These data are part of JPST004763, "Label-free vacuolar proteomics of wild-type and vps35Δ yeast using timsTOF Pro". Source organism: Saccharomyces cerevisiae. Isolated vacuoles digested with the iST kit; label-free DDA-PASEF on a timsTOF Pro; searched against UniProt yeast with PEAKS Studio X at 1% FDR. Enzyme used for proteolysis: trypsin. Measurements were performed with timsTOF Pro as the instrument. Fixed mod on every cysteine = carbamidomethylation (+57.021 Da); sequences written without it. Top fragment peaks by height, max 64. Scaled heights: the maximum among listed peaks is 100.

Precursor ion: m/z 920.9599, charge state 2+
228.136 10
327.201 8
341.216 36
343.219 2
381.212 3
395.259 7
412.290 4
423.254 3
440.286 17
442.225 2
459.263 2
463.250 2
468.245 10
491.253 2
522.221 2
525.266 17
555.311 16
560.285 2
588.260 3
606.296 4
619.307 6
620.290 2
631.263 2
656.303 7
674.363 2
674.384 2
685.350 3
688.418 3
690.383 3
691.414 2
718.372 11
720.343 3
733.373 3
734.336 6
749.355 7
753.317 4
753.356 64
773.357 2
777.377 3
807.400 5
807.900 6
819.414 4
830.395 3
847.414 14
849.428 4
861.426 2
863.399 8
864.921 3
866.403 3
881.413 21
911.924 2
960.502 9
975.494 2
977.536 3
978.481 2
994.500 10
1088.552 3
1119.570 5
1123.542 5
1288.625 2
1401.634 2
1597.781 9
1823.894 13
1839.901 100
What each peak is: 381.212 y3 +FSK, 468.245 y4 +S, 525.266 y5 +G, 656.303 y6 +M, 753.356 y7 +P, 881.413 y8 +Q, 994.500 y9 +L, 1123.542 y10 +E, 1401.634 y12 +DY, 807.400 y14++ +LV, 228.136 b2 +IN, 341.216 b3 +L, 440.286 b4 +V, 555.311 b5 +D, 718.372 b6 +Y, 847.414 b7 +E, 960.502 b8 +L, 1088.552 b9 +Q, 863.399 y8-H2O, 423.254 b4-NH3, 830.395 b7-NH3, 412.290 a4, 690.383 a6, 327.201 int(NLV), 442.225 int(NLVD), 807.900 y14++ isotope
Leading candidate: INLVDYELQPMGSFSK (99%)
Elemental formula: C83H129N19O26S; Theoretical neutral mass: 1839.9077 Da; Matched intensity: 56%; Bond coverage: 12 of 15; From protein: Vacuolar protein sorting-associated protein 30 (VPS30, Q02948); Protein positions: 376-391; Order taken from the database: I1-N2, F14-K16